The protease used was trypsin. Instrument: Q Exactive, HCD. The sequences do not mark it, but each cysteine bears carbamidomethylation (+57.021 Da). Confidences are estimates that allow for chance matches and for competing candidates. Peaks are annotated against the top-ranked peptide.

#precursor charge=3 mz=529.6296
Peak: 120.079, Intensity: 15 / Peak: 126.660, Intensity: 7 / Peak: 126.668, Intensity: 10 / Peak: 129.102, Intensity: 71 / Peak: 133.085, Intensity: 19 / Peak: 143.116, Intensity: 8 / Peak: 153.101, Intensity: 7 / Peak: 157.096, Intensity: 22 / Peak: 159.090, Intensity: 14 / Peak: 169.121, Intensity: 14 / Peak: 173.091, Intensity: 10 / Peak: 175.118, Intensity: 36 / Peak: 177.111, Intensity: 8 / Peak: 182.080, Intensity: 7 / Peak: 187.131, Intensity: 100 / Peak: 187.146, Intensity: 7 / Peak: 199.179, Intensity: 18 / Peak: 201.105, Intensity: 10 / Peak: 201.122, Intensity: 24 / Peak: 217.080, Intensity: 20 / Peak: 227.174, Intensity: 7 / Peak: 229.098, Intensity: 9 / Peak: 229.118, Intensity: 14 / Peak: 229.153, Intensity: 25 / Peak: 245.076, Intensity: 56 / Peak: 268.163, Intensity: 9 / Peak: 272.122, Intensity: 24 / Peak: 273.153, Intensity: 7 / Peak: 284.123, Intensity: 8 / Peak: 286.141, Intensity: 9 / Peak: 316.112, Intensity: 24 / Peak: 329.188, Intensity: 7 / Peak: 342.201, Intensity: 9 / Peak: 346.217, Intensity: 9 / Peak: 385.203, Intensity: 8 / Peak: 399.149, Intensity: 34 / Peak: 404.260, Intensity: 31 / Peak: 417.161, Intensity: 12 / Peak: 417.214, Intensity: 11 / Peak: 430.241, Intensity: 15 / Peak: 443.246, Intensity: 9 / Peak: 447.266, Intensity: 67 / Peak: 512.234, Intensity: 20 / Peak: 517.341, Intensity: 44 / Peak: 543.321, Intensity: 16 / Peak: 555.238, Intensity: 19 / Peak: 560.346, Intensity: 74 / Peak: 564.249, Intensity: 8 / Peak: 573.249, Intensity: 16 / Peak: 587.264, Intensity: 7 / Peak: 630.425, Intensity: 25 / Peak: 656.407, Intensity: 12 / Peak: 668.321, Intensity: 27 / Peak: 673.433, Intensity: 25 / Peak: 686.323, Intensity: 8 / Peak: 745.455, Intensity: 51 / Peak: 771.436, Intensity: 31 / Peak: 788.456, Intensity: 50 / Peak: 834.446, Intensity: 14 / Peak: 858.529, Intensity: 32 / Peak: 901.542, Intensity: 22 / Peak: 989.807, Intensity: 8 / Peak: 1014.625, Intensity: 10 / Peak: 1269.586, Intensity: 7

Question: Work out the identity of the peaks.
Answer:
| m/z | ion |
|---|---|
| 129.102 | a(2)+ |
| 157.096 | b(2)+ |
| 173.091 | int. AT |
| 175.118 | y(1)+ |
| 199.179 | int. II-CO |
| 201.122 | int. ID-CO |
| 217.080 | int. DE-CO |
| 227.174 | int. II |
| 229.118 | int. ID |
| 245.076 | int. DE |
| 272.122 | b(3)+ |
| 273.153 | int. TK(carb) |
| 316.112 | int. DEA |
| 329.188 | y(2)-NH3+ |
| 342.201 | int. IID |
| 346.217 | y(2)+ |
| 417.161 | int. DEAT |
| 430.241 | y(3)-NH3+ |
| 443.246 | int. TIID |
| 447.266 | y(3)+ |
| 543.321 | y(4)-NH3+ |
| 555.238 | b(6)-H2O+ |
| 560.346 | y(4)+ |
| 573.249 | b(6)+ |
| 656.407 | y(5)-NH3+ |
| 668.321 | b(7)-H2O+ |
| 673.433 | y(5)+ |
| 686.323 | b(7)+ |
| 771.436 | y(6)-NH3+ |
| 788.456 | y(6)+ |
| 901.542 | y(7)+ |
| 1014.625 | y(8)+ |

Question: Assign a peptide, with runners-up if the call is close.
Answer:
* GVDEATIIDILTK(carb)R [90%]

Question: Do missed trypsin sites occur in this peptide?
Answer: No, none.